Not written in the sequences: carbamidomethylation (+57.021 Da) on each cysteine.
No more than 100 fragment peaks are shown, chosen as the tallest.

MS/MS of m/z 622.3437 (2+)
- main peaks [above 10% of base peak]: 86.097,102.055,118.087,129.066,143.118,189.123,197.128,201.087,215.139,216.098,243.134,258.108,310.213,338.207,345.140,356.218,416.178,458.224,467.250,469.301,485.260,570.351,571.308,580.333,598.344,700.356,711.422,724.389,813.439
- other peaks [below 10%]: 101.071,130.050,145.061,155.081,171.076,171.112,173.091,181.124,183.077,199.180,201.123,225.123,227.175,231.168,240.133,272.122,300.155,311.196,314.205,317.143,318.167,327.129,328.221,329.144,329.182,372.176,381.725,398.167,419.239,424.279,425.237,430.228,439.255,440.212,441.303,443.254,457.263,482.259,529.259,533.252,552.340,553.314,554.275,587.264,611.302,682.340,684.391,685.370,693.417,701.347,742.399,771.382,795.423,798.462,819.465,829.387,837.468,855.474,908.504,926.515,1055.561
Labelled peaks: 118.09 y1 +V | 189.12 y2 +A | 318.17 y3 +E | 533.25 y6 +SGA | 243.13 b2 +EL | 356.22 b3 +I | 485.26 b4 +E | 598.34 b5 +I | 711.42 b6 +I | 798.46 b7 +S | 855.47 b8 +G | 926.52 b9 +A | 1055.56 b10 +E | 171.11 y2-H2O | 300.16 y3-H2O | 225.12 b2-H2O | 338.21 b3-H2O | 467.25 b4-H2O | 580.33 b5-H2O | 693.42 b6-H2O | 837.47 b8-H2O | 908.50 b9-H2O | 102.06 a1 | 215.14 a2 | 328.22 a3 | 457.26 a4 | 570.35 a5 | 101.07 internal GA-CO | 129.07 internal GA | 145.06 internal SG | 173.09 internal AE-CO | 183.08 internal AE-H2O | 199.18 internal LI-CO | 201.09 internal AE | 201.12 internal IS | 216.10 internal SGA | 227.18 internal LI | 258.11 internal GAE | 272.12 internal AEA | 314.21 internal IIS | 329.14 internal GAEA | 329.18 internal ISGA | 345.14 internal SGAE | 469.30 internal LIEI | 86.10 L/I immonium
Best candidate: ELIEIISGAEAV
Match confidence: near certain
Calculated monoisotopic mass: 1242.6707 Da
Backbone bonds with an ion: 10 of 11
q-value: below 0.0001
Organism: Caulobacter vibrioides
Stretches of unproven order: E1-L2

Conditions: Organism(s): Caulobacter vibrioides. Conditions of this sample: strain: NA1000 derivative; material: cells; extract: anti-FLAG co-immunoprecipitation after formaldehyde crosslinking. Digestion: trypsin. Spectra from Q Exactive Plus, fragmentation method HCD.